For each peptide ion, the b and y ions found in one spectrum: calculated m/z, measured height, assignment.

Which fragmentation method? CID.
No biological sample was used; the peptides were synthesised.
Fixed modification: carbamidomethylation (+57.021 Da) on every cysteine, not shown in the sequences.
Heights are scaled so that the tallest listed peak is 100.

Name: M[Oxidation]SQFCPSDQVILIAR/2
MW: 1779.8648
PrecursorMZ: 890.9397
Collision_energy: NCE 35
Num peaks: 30
359.240 9 y_3
363.133 13 b_3
464.285 13 y_8(2+)
472.324 18 y_4
510.202 19 b_4
556.327 5 y_10(2+)
585.408 13 y_5
636.342 5 y_11(2+)
670.232 30 b_5
684.477 7 y_6
709.877 5 y_12(2+)
767.285 3 b_6
773.906 12 y_13(2+)
812.535 9 y_7
817.422 7 y_14(2+)
854.317 15 b_7
927.562 2 y_8
969.344 6 b_8
1014.594 5 y_9
1097.403 1 b_9
1111.647 100 y_10
1196.471 4 b_10
1271.678 38 y_11
1309.555 14 b_11
1418.746 15 y_12
1422.639 8 b_12
1535.723 14 b_13
1546.805 2 y_13
1606.760 6 b_14
1633.837 1 y_14

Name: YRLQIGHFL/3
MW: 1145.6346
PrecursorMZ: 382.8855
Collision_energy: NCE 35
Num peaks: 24
132.102 2 y_1
160.589 1 b_2(2+)
208.618 2 y_3(2+)
217.132 3 b_3(2+)
237.129 1 y_4(2+)
279.170 7 y_2
293.671 19 y_5(2+)
320.172 29 b_2
337.703 17 b_5(2+)
357.700 3 y_6(2+)
366.214 1 b_6(2+)
414.242 21 y_7(2+)
416.229 5 y_3
433.256 17 b_3
434.743 15 b_7(2+)
473.251 100 y_4
492.293 13 y_8(2+)
561.314 46 b_4
586.335 74 y_5
674.398 1 b_5
714.393 1 y_6
731.420 1 b_6
827.477 1 y_7
868.479 1 b_7

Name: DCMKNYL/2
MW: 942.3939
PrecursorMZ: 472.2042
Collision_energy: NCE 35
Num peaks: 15
268.104 1 b_4(2+)
269.155 1 y_4(2+)
276.065 6 b_2
295.165 4 y_2
325.125 3 b_5(2+)
406.657 100 b_6(2+)
407.105 33 b_3
409.208 5 y_3
414.691 53 y_6(2+)
535.200 1 b_4
537.303 6 y_4
649.243 2 b_5
668.344 12 y_5
812.307 40 b_6
828.374 1 y_6

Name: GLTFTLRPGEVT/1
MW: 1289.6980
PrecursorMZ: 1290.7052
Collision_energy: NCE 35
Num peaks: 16
405.198 1 y_4
419.229 1 b_4
502.251 12 y_5
520.277 1 b_5
633.361 4 b_6
658.352 3 y_6
771.436 7 y_7
789.462 34 b_7
872.484 4 y_8
886.515 1 b_8
943.536 7 b_9
1019.552 7 y_9
1072.579 100 b_10
1120.600 4 y_10
1171.647 33 b_11
1233.684 1 y_11

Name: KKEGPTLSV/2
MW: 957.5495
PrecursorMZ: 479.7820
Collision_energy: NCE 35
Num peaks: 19
205.118 67 y_2
222.134 3 b_4(2+)
257.197 11 b_2
318.202 9 y_3
321.184 2 b_6(2+)
377.727 27 b_7(2+)
386.240 15 b_3
415.735 2 y_8(2+)
419.250 2 y_4
421.243 100 b_8(2+)
443.261 9 b_4
516.303 9 y_5
540.314 5 b_5
573.324 24 y_6
641.362 19 b_6
702.367 15 y_7
754.446 100 b_7
830.462 42 y_8
841.478 11 b_8

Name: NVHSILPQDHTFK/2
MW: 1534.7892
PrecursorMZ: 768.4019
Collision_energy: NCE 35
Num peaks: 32
294.181 3 y_2
332.692 1 b_6(2+)
351.178 14 b_3
381.219 1 b_7(2+)
388.190 1 y_6(2+)
395.229 5 y_3
436.717 1 y_7(2+)
438.210 11 b_4
445.248 1 b_8(2+)
493.259 2 y_8(2+)
532.288 24 y_4
551.294 16 b_5
571.291 3 b_10(2+)
593.317 3 y_10(2+)
621.815 5 b_11(2+)
647.315 14 y_5
661.846 76 y_11(2+)
664.378 52 b_6
695.349 8 b_12(2+)
711.380 6 y_12(2+)
761.430 4 b_7
775.373 1 y_6
872.426 100 y_7
889.489 2 b_8
985.510 58 y_8
1004.516 16 b_9
1098.594 20 y_9
1141.575 3 b_10
1185.626 30 y_10
1242.623 3 b_11
1322.685 5 y_11
1389.691 3 b_12

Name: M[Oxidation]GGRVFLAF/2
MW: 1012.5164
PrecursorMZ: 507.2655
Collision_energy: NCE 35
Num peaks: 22
166.086 22 y_1
205.064 1 b_2
237.123 23 y_2
259.131 1 b_5(2+)
262.086 1 b_3
332.665 1 b_6(2+)
350.207 5 y_3
376.726 1 y_6(2+)
389.207 19 b_7(2+)
405.237 1 y_7(2+)
418.187 3 b_4
424.726 100 b_8(2+)
433.748 2 y_8(2+)
497.276 12 y_4
517.255 3 b_5
596.344 1 y_5
664.324 12 b_6
752.445 1 y_6
777.408 46 b_7
809.467 1 y_7
848.445 40 b_8
866.488 1 y_8

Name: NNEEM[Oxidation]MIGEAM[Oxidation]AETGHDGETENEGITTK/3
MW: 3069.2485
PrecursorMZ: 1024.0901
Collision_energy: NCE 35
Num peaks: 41
349.208 4 y_3
358.136 3 b_3
446.225 2 y_8(2+)
487.178 5 b_4
519.314 3 y_5
561.270 6 y_10(2+)
634.214 2 b_5
647.294 5 y_12(2+)
648.356 1 y_6
715.823 3 y_13(2+)
744.334 20 y_14(2+)
762.399 15 y_7
765.254 26 b_6
859.379 9 y_16(2+)
878.338 14 b_7
889.345 3 b_16(2+)
891.442 14 y_8
894.898 25 y_17(2+)
935.360 4 b_8
946.858 2 b_17(2+)
968.415 8 y_18(2+)
975.369 7 b_18(2+)
992.490 64 y_9
1003.934 28 y_19(2+)
1039.890 1 b_19(2+)
1064.402 1 b_9
1090.414 100 b_20(2+)
1121.532 2 y_10
1135.439 3 b_10
1154.936 3 b_21(2+)
1178.554 4 y_11
1282.475 6 b_11
1293.580 43 y_12
1353.512 7 b_12
1361.531 2 b_25(2+)
1412.055 1 b_26(2+)
1430.639 1 y_13
1478.610 5 y_27(2+)
1482.555 3 b_13
1583.602 1 b_14
1588.708 2 y_15

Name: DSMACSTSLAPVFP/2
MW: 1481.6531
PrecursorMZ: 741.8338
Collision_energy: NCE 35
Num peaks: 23
263.139 25 y_2
334.107 1 b_3
362.207 1 y_3
405.144 3 b_4
459.260 68 y_4
530.297 37 y_5
565.174 10 b_5
643.381 7 y_6
652.207 11 b_6
730.413 26 y_7
753.254 5 b_7
831.461 6 y_8
840.286 4 b_8
918.493 17 y_9
953.370 30 b_9
1024.407 100 b_10
1078.524 6 y_10
1121.460 2 b_11
1149.561 3 y_11
1220.529 53 b_12
1280.601 1 y_12
1367.597 49 b_13
1367.633 49 y_13

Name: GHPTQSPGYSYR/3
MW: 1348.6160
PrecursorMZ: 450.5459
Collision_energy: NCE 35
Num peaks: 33
146.574 1 b_3(2+)
175.119 1 y_1
195.088 4 b_2
197.098 1 b_4(2+)
213.111 1 y_3(2+)
261.127 1 b_5(2+)
292.140 1 b_3
294.642 4 y_4(2+)
304.643 10 b_6(2+)
323.153 1 y_5(2+)
338.182 3 y_2
353.169 4 b_7(2+)
371.680 100 y_6(2+)
381.680 5 b_8(2+)
393.188 1 b_4
415.196 10 y_7(2+)
425.214 12 y_3
463.212 11 b_9(2+)
479.225 1 y_8(2+)
506.728 3 b_10(2+)
521.247 6 b_5
529.749 1 y_9(2+)
578.275 5 y_10(2+)
588.259 8 b_11(2+)
588.278 8 y_4
608.279 29 b_6
645.299 10 y_5
705.331 1 b_7
742.352 15 y_6
762.353 2 b_8
829.384 2 y_7
925.416 1 b_9
957.442 1 y_8

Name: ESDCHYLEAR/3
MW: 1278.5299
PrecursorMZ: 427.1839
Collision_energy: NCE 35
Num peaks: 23
175.119 3 y_1
188.103 2 y_3(2+)
217.082 1 b_2
244.645 4 y_4(2+)
246.156 24 y_2
315.103 1 b_5(2+)
326.177 5 y_5(2+)
332.109 1 b_3
375.199 100 y_3
394.706 33 y_6(2+)
396.634 1 b_6(2+)
453.177 1 b_7(2+)
474.721 32 y_7(2+)
488.283 9 y_4
492.139 1 b_4
517.698 1 b_8(2+)
532.235 34 y_8(2+)
553.216 1 b_9(2+)
575.751 2 y_9(2+)
629.198 1 b_5
651.346 1 y_5
792.262 1 b_6
905.346 1 b_7

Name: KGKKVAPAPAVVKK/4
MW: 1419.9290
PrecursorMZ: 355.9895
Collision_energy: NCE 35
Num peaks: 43
138.108 1 y_2(2+)
147.113 17 y_1
148.109 3 b_4(3+)
186.124 3 b_2
187.642 8 y_3(2+)
221.660 10 b_4(2+)
237.162 17 b_7(3+)
237.176 17 y_4(2+)
238.162 3 y_7(3+)
270.513 48 y_8(3+)
271.195 6 b_5(2+)
275.208 14 y_2
293.192 32 b_9(3+)
294.192 21 y_9(3+)
306.713 23 b_6(2+)
314.219 18 b_3
321.221 46 y_6(2+)
327.215 13 y_10(3+)
349.894 10 b_11(3+)
356.739 1 y_7(2+)
369.913 12 y_11(3+)
374.276 63 y_3
382.917 17 b_12(3+)
390.758 67 b_8(2+)
405.266 100 y_8(2+)
425.615 46 b_13(3+)
431.619 100 y_13(3+)
439.285 13 b_9(2+)
440.784 35 y_9(2+)
442.314 14 b_4
473.345 44 y_4
474.803 60 b_10(2+)
490.319 10 y_10(2+)
524.337 18 b_11(2+)
541.382 1 b_5
544.382 13 y_5
554.366 3 y_11(2+)
573.872 9 b_12(2+)
612.419 3 b_6
641.434 17 y_6
712.472 1 y_7
780.509 1 b_8
809.524 1 y_8

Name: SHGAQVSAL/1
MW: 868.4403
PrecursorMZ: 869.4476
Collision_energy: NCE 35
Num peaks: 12
282.120 2 b_3
290.171 1 y_3
353.157 5 b_4
389.239 2 y_4
481.215 29 b_5
517.298 6 y_5
580.284 100 b_6
588.335 3 y_6
645.357 6 y_7
667.316 34 b_7
738.353 95 b_8
782.416 5 y_8

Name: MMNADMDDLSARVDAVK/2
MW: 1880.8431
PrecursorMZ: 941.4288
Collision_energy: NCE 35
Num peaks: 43
263.088 1 b_2
317.218 28 y_3
377.131 11 b_3
423.246 2 y_8(2+)
432.245 16 y_4
448.168 12 b_4
479.788 2 y_9(2+)
531.314 9 y_5
537.301 5 y_10(2+)
563.195 25 b_5
594.815 3 y_11(2+)
660.335 25 y_12(2+)
676.276 5 b_12(2+)
687.415 23 y_6
694.236 15 b_6
717.848 15 y_13(2+)
725.810 2 b_13(2+)
753.367 26 y_14(2+)
758.452 24 y_7
783.323 9 b_14(2+)
809.263 29 b_7
810.388 89 y_15(2+)
818.842 10 b_15(2+)
845.484 42 y_8
868.376 26 b_16(2+)
875.909 31 y_16(2+)
924.290 72 b_8
958.568 100 y_9
1037.374 6 b_9
1073.595 85 y_10
1124.406 2 b_10
1188.622 40 y_11
1195.443 3 b_11
1319.662 68 y_12
1351.544 12 b_12
1434.689 29 y_13
1450.612 12 b_13
1505.726 8 y_14
1565.639 69 b_14
1619.769 8 y_15
1636.676 22 b_15
1735.745 38 b_16
1750.810 1 y_16